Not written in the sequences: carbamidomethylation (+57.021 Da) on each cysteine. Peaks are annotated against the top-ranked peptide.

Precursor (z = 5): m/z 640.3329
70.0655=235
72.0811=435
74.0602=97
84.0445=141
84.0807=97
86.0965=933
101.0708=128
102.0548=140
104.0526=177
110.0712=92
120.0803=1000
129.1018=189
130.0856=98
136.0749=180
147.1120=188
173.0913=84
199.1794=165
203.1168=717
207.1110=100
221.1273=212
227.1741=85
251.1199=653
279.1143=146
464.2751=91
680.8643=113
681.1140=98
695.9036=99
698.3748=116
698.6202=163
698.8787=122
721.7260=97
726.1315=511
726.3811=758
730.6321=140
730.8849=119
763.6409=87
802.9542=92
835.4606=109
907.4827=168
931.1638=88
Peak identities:
147.1120  y1
74.0602  y1 2+
695.9036  y12 2+
464.2751  y12 3+
802.9542  y14 2+
279.1143  b2
129.1018  y1-H2O
130.0856  y1-NH3
251.1199  a2
199.1794  internal LL-CO
227.1741  internal LL
70.0655  imm P
72.0811  imm V
84.0445  imm E-H2O
84.0807  imm K-NH3
86.0965  imm L/I
102.0548  imm E
104.0526  imm M
110.0712  imm H
120.0803  imm F
136.0749  imm Y
Top hit: FMQ(deam)ASEDLLKEHYVDLKDRPFFAGLVK (50%); or FMQASEDLLKEHYVDLKDRPFFAGLVK with an M+1 precursor (10%)
The 1 Da shift has two readings: isotope or deamidation.
Observed mass: 3196.628 Da

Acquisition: The sample material stems from Homo sapiens. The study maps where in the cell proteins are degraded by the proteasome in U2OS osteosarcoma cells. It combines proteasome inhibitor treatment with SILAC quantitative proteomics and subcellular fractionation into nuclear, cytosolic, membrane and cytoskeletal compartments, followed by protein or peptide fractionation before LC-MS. Sample conditions: strain: U2OS; material: cells; method: SILAC labelling, Q Exactive. enzyme=trypsin. Spectra were acquired by HCD fragmentation.